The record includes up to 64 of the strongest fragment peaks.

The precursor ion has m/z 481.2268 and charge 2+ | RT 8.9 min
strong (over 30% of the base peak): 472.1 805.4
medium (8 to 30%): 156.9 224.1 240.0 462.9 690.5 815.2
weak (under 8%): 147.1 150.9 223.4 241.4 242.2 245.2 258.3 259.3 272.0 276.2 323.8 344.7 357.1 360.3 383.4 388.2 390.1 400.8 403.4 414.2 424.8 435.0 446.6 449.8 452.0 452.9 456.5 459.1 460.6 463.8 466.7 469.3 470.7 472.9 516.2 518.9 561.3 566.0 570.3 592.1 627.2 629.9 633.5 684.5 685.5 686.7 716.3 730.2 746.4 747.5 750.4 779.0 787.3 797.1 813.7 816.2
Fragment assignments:
y1 +K 147.1
y4^2+ +EAV 224.1
y5 +D 561.3
y6 +E 690.5
y7 +D 805.4
b2 +GV 156.9
b3 +D 272.0
b7 716.3
b8 +V 815.2
precursor-18^2+ 472.1
b8 isotope 816.2
Call: GVDEDEAVK
Estimated confidence: almost certain, 99%
Runners-up: -
Theoretical neutral mass: 960.4400 Da
Explained intensity: 54%
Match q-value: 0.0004
Species: Eubacterium maltosivorans
Measured neutral mass: 960.439 Da
Residues whose order the peaks leave open: G1-V2, E6-A7

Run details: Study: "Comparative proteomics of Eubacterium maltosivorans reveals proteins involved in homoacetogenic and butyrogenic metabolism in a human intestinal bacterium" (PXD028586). organism=Eubacterium maltosivorans. The sample: material: cells; time: late exponential phase. Digestion protease: trypsin. The spectra come from LTQ Orbitrap, and fragmentation was by CID. Fragment m/z values are accurate only to about 0.5.